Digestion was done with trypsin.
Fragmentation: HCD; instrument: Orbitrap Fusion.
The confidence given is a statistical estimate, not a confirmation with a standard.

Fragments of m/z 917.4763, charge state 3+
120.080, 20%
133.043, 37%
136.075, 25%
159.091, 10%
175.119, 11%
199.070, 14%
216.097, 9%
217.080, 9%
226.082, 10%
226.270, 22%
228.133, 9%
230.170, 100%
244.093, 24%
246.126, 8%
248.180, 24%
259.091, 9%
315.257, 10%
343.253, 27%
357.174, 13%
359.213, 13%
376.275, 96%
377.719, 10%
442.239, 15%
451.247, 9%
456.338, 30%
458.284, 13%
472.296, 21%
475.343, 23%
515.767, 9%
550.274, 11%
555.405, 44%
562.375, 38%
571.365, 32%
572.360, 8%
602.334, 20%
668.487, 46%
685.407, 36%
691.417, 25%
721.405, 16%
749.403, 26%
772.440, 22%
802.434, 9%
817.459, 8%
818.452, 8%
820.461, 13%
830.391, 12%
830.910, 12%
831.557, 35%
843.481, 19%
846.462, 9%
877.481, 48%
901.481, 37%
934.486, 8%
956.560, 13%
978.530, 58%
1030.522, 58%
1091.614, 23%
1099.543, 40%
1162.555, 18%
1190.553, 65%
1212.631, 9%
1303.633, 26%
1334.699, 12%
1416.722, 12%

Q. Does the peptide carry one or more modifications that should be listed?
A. Yes. Modification list: a TMT 6/10/11-plex tag on the N-terminus, carbamidomethylation on C8 and a TMT 6/10/11-plex tag on K20.

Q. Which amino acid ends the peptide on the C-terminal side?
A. Lysine (K).

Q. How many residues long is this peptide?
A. Residue count: 20.

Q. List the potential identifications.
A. {"[TMT6plex]-EIVNSEEC[Carbamidomethyl]IINEITGEESVK[TMT6plex]": "very high"}

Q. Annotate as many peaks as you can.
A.
133.043  immonium C(cam)
199.070  internal SE-H2O
216.097  internal NE-CO
217.080  internal SE
226.082  internal NE-H2O
228.133  internal IN
230.170  intact tag
244.093  internal NE
259.091  internal EE
357.174  internal INE
359.213  b1
376.275  y1
472.296  b2
475.343  y2
562.375  y3
571.365  b3
685.407  b4
691.417  y4
772.440  b5
820.461  y5
877.481  y6
901.481  b6
978.530  y7
1030.522  b7
1091.614  y8
1162.555  a8
1190.553  b8
1303.633  b9
1334.699  y10
1416.722  b10

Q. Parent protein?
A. Pre-mRNA-splicing factor SLU7 (SLU7, O95391), residues 462 to 481.

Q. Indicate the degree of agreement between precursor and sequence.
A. Compared with the calculated m/z (917.4772), the error amounts to -1.0 ppm.

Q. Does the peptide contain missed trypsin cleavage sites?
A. Count: 0.

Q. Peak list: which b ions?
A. b1, b2, b3, b4, b5, b6, b7, b8, b9 and b10.